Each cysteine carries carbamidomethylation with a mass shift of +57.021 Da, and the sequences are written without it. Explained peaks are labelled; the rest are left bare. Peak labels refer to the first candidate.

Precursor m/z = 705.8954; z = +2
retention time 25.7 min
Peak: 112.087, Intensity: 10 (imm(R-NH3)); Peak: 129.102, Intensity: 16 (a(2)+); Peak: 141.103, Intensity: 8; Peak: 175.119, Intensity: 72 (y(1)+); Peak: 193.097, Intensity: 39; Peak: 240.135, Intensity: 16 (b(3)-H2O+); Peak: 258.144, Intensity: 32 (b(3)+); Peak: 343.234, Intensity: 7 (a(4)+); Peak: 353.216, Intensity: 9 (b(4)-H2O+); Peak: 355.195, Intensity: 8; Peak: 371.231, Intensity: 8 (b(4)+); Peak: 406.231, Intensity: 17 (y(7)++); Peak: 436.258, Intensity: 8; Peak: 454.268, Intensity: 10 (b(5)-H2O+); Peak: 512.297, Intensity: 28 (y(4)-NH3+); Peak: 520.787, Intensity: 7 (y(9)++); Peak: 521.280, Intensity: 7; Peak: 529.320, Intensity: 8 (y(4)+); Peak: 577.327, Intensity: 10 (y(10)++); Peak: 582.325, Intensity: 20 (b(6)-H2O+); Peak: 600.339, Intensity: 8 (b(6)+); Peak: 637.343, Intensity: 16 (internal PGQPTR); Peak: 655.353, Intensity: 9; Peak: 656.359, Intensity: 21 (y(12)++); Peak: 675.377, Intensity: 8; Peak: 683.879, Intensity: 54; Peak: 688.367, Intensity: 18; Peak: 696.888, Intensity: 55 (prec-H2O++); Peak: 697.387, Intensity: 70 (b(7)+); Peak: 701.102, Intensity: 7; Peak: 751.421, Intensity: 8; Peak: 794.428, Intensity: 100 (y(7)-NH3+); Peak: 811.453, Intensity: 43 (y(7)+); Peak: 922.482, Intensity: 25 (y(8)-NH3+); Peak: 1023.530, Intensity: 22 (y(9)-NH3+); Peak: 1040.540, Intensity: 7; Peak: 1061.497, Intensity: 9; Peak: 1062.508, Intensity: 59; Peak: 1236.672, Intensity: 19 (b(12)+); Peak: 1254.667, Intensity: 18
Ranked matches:
* VGTLTQPGQPTRR (99%)
Elemental formula: C59H103N21O19; Theoretical neutral mass: 1409.7739 Da; Precursor mass error: +1.7 ppm; Intensity explained: 71%; Backbone bonds with an ion: 7 of 12; Protein match: Oxppcycle protein (RAM_14255, A0A9R0U838); Species: Amycolatopsis mediterranei; Residues the ladder does not order: G2-T3, T5-Q6, G8-Q9, P10-R12

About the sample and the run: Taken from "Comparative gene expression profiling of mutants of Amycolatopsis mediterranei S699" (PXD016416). Derived from Amycolatopsis mediterranei S699. Protease: trypsin. The peptides were measured on Q Exactive.